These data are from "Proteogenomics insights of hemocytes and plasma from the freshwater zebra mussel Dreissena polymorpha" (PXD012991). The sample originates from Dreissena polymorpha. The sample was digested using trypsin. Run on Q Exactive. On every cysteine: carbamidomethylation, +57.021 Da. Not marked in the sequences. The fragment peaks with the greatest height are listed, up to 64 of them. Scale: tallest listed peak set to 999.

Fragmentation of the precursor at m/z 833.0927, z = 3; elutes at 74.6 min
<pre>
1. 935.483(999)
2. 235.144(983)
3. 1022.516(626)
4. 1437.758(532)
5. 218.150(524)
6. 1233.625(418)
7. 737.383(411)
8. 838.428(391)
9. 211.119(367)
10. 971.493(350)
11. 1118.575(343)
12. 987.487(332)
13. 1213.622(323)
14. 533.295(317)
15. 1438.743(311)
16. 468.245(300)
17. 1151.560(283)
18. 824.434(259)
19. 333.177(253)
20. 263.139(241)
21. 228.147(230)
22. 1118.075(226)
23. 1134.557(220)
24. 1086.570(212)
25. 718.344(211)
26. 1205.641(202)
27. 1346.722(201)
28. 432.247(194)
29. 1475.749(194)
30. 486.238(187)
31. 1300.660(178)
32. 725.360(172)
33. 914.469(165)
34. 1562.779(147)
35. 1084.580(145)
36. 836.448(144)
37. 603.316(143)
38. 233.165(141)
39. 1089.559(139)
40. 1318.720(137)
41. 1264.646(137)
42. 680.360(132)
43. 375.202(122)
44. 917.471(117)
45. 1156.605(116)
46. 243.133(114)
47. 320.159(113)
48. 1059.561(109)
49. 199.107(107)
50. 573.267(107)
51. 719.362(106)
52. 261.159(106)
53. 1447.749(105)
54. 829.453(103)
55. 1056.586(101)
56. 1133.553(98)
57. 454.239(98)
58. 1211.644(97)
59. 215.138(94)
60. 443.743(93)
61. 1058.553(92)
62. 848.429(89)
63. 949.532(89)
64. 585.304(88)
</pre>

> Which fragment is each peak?
218.150: y_2 +AK; 333.177: y_3 +D; 432.247: y_4 +V; 533.295: y_5 +T; 680.360: y_6 +F; 737.383: y_7 +G; 838.428: y_8 +T; 935.483: y_9 +P; 468.245: y_9^2+; 1022.516: y_10 +S; 1151.560: y_11 +E; 1264.646: y_12 +L; 1089.559: y_20^2+; 1118.075: y_21^2+ +G; 263.139: b_2 +VY; 320.159: b_3 +G; 987.487: b_9; 1086.570: b_10 +V; 1233.625: b_11 +F; 1346.722: b_12 +L; 1475.749: b_13 +E; 1562.779: b_14 +S; 719.362: y_7-H2O; 917.471: y_9-H2O; 1133.553: y_11-H2O; 235.144: a_2; 1318.720: a_12; 199.107: internal PT; 215.138: internal LE-CO; 233.165: internal FL-CO; 243.133: internal LE; 261.159: internal FL; 603.316: internal PTGFTV; 1118.575: y_21^2+ isotope

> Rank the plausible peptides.
VYGPGLERDVFLESPTGFTVDAK
Posterior probability: 99%
Lower-ranked matches: nothing close

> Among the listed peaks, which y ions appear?
y2, y3, y4, y5, y6, y7, y8, y9, y10, y11, y12, y20 and y21.

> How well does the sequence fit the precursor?
The error is +1.0 ppm, given a calculated m/z of 833.0918.

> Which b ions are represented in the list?
b2, b3, b9, b10, b11, b12, b13 and b14.